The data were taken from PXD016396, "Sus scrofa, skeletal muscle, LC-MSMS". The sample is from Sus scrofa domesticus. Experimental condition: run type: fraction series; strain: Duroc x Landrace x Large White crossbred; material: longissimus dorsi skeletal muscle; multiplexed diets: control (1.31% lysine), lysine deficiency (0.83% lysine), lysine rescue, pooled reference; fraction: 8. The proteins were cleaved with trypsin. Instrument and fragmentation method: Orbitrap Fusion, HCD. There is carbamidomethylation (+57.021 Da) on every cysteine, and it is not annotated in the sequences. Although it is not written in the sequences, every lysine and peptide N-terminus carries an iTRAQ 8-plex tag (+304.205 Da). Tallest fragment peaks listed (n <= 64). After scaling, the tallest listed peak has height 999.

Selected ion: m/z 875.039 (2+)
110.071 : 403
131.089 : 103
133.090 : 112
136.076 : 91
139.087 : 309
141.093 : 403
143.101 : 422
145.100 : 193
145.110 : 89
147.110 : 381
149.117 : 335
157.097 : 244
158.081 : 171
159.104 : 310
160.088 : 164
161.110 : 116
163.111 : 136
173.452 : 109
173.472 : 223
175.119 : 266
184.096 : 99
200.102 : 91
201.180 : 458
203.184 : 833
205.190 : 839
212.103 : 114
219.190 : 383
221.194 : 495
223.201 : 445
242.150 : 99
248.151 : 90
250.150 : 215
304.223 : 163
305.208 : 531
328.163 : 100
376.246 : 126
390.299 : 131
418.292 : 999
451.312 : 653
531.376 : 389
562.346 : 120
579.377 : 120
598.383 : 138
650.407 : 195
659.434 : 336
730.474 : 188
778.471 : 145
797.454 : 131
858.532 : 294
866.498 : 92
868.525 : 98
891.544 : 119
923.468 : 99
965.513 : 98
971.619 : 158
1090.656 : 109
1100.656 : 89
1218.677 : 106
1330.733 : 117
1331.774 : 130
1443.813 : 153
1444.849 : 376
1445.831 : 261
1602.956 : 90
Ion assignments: 451.312 y1 | 579.377 y2 | 650.407 y3 | 778.471 y4 | 891.544 y5 | 1090.656 y7 | 1218.677 y8 | 1331.774 y9 | 418.292 b1 | 531.376 b2 | 659.434 b3 | 730.474 b4 | 858.532 b5 | 971.619 b6 | 562.346 y2-NH3 | 390.299 a1 | 305.208 intact tag
Peptide: LLQAQLQAQK [secure]
Modifications: only the fixed ones | Elemental formula: C64[13C]14H137N21[15N]2O21 | Calculated mass: 1748.0770 Da | Intensity explained: 30% | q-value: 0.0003 | Protein match: Pre-B-cell leukemia homeobox interacting protein 1 (PBXIP1, A0A0B8RTE0) | Location: 290-299 | Protein's organism: Sus scrofa | Observed mass: 1748.063 Da | Order not shown by the fragments: none